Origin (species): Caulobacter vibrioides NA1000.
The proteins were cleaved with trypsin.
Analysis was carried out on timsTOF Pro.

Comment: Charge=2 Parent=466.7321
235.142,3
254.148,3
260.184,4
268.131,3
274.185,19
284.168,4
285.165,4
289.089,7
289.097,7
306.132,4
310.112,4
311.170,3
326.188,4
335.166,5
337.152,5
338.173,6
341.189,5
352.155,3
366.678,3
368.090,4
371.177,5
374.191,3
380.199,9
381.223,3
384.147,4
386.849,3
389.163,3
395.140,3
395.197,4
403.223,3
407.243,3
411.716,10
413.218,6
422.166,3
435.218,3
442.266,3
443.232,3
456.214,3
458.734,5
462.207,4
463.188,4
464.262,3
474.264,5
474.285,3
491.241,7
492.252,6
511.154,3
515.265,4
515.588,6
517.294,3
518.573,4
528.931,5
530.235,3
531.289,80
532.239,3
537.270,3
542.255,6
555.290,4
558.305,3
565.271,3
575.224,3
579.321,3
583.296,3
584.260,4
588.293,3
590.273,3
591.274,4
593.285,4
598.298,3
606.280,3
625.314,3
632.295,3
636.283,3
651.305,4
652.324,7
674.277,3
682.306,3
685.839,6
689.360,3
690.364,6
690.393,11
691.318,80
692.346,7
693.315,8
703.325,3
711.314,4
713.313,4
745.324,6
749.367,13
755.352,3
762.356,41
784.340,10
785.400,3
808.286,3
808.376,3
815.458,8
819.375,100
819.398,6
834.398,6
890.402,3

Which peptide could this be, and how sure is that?
#1 LGAC(+57.02)GAQ(+0.98)VR, 99%

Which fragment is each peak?
274.185 [y2]; 289.097 [int GAC(+57.02)]; 403.223 [y3]; 474.264 [y4]; 530.235 [b6]; 531.289 [y5]; 691.318 [y6]; 745.324 [y7-NH3]; 762.356 [y7]; 819.375 [y8]

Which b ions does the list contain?
b6.

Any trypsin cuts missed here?
None present.

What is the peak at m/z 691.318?
Assignment for m/z 691.318: y6, i.e. the last 6 residues (CGAQVR), charge 1+.